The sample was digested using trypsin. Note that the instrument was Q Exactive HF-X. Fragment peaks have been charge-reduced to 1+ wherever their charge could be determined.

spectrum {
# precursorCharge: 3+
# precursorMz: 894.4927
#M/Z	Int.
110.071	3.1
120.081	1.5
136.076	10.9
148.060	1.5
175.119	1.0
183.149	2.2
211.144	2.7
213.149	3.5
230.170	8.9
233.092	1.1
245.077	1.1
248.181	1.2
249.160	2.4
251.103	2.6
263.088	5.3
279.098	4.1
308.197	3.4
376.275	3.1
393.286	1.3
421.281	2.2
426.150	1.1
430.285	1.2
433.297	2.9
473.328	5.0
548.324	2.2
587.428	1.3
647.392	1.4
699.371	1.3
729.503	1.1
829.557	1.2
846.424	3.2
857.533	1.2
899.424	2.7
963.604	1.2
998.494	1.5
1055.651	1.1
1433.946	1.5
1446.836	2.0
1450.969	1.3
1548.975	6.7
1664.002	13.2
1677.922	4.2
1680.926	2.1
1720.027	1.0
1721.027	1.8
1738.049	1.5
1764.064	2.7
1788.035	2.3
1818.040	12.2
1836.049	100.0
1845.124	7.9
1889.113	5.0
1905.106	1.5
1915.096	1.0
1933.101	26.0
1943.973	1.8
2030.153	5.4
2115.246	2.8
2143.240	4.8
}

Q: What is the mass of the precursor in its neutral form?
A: The m/z less the proton mass (1.00728), all multiplied by 3, is 2680.456 Da.

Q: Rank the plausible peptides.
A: [+229.1629]-K[+229.1629]AASFLK[+229.1629]DDGDPPLLYDE, 99%

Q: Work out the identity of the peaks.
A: 120.08 F immonium, 136.08 Y immonium, 148.06 y1, 183.15 PL-28 internal, 211.14 PL internal, 230.17 intact tag, 245.08 y2-18, 251.10 YD-28 internal, 263.09 y2, 279.10 YD internal, 308.20 PPL internal, 421.28 PPLL internal, 426.15 y3, 587.43 b1, 699.37 PPLLYD internal, 729.50 b3, 846.42 y7, 963.60 b5, 1433.95 b7, 1548.98 b8, 1664.00 b9, 1721.03 b10, 1818.04 b11-18, 1836.05 b11, 1905.11 a12, 1915.10 b12-18, 1933.10 b12, 2030.15 b13, 2115.25 a14, 2143.24 b14

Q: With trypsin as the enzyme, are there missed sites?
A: Yes, 2: after K1 and K7.

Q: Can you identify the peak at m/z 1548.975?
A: The ion at m/z 1548.975 is b8, corresponding to the first 8 residues (KAASFLKD), charge 1+.

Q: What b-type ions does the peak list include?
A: b1, b3, b5, b7, b8, b9, b10, b11, b12, b13 and b14.